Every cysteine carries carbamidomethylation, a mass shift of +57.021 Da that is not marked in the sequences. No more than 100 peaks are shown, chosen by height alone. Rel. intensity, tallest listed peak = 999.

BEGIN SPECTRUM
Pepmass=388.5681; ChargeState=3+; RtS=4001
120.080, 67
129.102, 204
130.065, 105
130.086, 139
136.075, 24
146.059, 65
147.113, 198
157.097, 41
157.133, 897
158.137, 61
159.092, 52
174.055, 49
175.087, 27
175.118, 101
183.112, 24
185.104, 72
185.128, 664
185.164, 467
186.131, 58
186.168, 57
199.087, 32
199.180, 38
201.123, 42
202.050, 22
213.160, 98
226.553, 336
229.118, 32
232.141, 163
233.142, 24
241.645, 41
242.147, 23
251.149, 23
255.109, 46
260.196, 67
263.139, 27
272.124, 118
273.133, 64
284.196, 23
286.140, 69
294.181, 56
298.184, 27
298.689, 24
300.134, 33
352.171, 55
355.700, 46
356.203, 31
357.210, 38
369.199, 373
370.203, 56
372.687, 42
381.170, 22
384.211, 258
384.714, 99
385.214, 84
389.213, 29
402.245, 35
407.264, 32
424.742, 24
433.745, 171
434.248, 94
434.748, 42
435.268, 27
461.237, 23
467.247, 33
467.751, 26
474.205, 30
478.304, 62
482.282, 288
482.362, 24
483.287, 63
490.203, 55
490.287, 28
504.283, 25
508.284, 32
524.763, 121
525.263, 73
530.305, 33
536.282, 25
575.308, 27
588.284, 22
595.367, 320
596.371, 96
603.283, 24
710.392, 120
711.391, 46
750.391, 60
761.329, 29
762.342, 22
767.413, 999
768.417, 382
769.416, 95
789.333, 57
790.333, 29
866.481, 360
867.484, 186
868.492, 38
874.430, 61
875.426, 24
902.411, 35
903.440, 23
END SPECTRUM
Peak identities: y1 175.118; y2 232.141; y3 369.199; y3 2+ 185.104; y4 482.282; y4 2+ 241.645; y5 595.367; y5 2+ 298.184; y6 710.392; y6 2+ 355.700; y7 767.413; y7 2+ 384.211; y8 866.481; y8 2+ 433.745; y9 2+ 490.287; b2 185.128; y3-NH3 352.171; y7-NH3 750.391; y8-H2O 2+ 424.742; a2 157.133; internal-VG-CO 129.102; internal-VG 157.097; internal-LV-CO 185.164; internal-DL-CO 201.123; internal-LV 213.160; internal-DL 229.118; internal-LH 251.149; internal-VGD 272.124; internal-ALV 284.196; internal-GDL 286.140; a2 M+1 158.137; b2 M+1 186.131; internal-LV-CO M+1 186.168; y2 M+1 233.142; y4 2+ M+1 242.147; y6 2+ M+1 356.203; y3 M+1 370.203; y7 2+ M+1 384.714; y7 2+ M+2 385.214; y8 2+ M+1 434.248; y8 2+ M+2 434.748; y4 M+1 483.287; y5 M+1 596.371; y6 M+1 711.391; y7 M+1 768.417; y7 M+2 769.416; y8 M+1 867.484; y8 M+2 868.492
Sequence: IALVGDLLHGR
Chance of being right: 99%
Modifications: none
Share of listed intensity explained: 75%
Bond coverage: 9 of 10
Protein match: Aspartate carbamoyltransferase (Ferpe_0278, H9UA76)
Position in protein: 175-185
Neutral mass: 1162.682 Da
Order not fixed by the main ion series: I1-A2

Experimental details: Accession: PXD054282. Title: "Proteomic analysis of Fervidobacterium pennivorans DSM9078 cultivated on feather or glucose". This one is from Fervidobacterium pennivorans DSM 9078. Sample details: strain: DSM 9078; genome: CP003260. Proteolysis was carried out with trypsin. The mass spectrometer used for acquisition was Orbitrap Exploris 480.